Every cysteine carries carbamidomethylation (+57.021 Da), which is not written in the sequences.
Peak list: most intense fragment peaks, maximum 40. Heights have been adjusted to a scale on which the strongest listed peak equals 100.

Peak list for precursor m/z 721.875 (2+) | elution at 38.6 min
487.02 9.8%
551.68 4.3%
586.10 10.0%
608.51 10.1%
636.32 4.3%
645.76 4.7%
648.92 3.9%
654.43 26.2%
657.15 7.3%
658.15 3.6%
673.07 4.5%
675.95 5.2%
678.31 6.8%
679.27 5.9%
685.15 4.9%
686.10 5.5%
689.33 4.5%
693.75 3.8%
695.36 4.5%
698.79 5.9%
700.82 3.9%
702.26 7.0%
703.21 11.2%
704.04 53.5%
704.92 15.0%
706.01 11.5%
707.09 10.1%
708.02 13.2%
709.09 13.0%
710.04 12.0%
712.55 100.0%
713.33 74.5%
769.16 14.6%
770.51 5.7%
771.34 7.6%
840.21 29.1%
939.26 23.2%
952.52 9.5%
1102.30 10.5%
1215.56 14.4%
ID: QVLYVADSYNHK[Label:13C(6)]
Confidence: almost certain, 99%
Calculated mass: 1441.7297 Da | Share of listed intensity explained: 47% | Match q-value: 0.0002 | Protein match: NHL repeat-containing protein 2 (Nhlrc2, Q8BZW8)
Interpreted peaks: 487.02 b(4)-NH3; 551.68 y(9)²⁺; 586.10 b(5)-NH3; 608.51 y(10)²⁺; 654.43 y(5); 657.15 b(6)-NH3; 658.15 b(6)-NH3 iso1; 712.55 parent-H2O²⁺; 769.16 y(6); 771.34 b(7)-H2O; 840.21 y(7); 939.26 y(8); 1102.30 y(9); 1215.56 y(10)

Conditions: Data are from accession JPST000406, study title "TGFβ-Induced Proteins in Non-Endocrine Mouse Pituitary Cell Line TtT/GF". Organism: Mus musculus. The sample: strain: TtT/GF; material: cultured cells; silac mix: vehicle (light) and SB431542 TGFβ receptor I inhibitor (heavy); fraction: fraction 15. enzyme=trypsin. The instrument in this experiment was LTQ Orbitrap. Fragments were measured at unit resolution, so match them within 0.5 m/z.